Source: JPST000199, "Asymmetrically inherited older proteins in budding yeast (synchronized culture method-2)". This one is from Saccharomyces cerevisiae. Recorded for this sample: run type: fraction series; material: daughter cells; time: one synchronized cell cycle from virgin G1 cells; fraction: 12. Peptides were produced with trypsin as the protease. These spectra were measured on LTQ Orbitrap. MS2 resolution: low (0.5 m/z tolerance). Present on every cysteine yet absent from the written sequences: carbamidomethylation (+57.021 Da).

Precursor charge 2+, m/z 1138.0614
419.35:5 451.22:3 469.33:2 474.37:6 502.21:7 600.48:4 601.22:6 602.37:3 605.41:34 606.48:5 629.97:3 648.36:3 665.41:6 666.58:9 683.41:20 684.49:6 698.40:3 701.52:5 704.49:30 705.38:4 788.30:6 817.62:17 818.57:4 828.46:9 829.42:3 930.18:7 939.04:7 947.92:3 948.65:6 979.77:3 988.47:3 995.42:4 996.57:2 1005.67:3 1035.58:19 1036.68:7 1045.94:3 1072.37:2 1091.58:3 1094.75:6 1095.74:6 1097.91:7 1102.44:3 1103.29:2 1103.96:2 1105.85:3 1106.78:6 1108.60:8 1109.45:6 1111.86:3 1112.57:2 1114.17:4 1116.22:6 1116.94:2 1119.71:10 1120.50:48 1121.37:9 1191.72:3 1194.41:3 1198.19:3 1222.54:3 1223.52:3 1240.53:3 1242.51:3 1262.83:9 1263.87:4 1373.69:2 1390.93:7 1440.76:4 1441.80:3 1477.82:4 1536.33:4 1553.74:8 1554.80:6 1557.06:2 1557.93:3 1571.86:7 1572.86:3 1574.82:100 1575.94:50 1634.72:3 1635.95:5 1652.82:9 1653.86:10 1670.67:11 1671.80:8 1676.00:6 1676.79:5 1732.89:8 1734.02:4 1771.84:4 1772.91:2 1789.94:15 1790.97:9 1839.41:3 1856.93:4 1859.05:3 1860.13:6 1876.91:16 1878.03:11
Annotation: 419.35: y_3 | 605.41: y_5 | 704.49: y_6 | 817.62: y_7 | 948.65: y_8 | 1035.58: y_9 | 1262.83: y_11 | 1477.82: y_13 | 1574.82: y_14 | 1676.00: y_15 | 1732.89: y_16 | 1789.94: y_17 | 1876.91: y_18 | 600.48: b_8 | 701.52: b_9 | 1240.53: b_14 | 1571.86: b_17 | 1670.67: b_18 | 1856.93: b_20 | 1373.69: y_12-NH3 | 1771.84: y_17-H2O | 1859.05: y_18-H2O | 469.33: b_6-NH3 | 683.41: b_9-H2O | 995.42: b_12-H2O | 1108.60: b_13-H2O | 1222.54: b_14-H2O | 1440.76: b_16-H2O | 1553.74: b_17-H2O | 1652.82: b_18-H2O | 1653.86: b_18-NH3 | 606.48: y_5 isotope | 705.38: y_6 isotope | 818.57: y_7 isotope | 1036.68: y_9 isotope | 1109.45: b_13-H2O isotope | 1263.87: y_11 isotope | 1572.86: b_17 isotope | 1575.94: y_14 isotope | 1671.80: b_18 isotope | 1734.02: y_16 isotope | 1790.97: y_17 isotope | 1878.03: y_18 isotope
Proposed peptide: GGANVSGGTPSQLNSMIVGEMLR 99%
Formula: C93H159N29O33S2
Precursor error: -0.6 ppm
Intensity explained: 63%
Backbone bonds with an ion: 13 of 22
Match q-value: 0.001
Source protein: Uncharacterized protein YER152C (YER152C, P10356)
Residues: 297-319
Residues the ladder does not order: G1-V5, S11-Q12, L13-N14, G19-E20, M21-R23